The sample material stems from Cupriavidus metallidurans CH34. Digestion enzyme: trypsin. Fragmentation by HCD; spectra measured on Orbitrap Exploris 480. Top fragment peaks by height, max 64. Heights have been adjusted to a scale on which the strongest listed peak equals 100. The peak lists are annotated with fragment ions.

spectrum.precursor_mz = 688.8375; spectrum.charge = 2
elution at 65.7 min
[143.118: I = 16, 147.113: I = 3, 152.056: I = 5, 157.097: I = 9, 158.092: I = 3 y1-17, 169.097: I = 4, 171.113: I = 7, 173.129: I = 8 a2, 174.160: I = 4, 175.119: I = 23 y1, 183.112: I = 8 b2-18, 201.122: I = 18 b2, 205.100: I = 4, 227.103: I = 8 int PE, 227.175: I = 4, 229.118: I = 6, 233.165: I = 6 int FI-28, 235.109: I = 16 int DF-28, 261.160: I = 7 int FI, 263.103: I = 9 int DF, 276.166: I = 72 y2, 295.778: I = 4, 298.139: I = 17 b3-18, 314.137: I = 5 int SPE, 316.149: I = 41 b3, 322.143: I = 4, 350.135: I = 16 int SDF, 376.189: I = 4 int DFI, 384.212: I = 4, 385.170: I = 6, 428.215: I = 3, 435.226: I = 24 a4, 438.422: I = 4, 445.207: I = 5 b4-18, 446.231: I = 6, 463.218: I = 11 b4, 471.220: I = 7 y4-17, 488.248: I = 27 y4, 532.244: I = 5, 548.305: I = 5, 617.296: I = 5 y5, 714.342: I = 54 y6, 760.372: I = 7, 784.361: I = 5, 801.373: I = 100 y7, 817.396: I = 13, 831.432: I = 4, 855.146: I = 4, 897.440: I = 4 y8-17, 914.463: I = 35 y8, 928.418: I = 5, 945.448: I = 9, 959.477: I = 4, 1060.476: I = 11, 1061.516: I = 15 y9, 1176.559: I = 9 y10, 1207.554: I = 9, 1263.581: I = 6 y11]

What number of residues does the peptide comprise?
The peptide has 12 residues.

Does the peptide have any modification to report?
None.

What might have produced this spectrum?
- LSDFISPEPDTR | very strong, 99%

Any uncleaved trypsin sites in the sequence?
Zero missed sites.

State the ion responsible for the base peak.
It is y7 at m/z 801.373: the last 7 residues (SPEPDTR), charge 1+.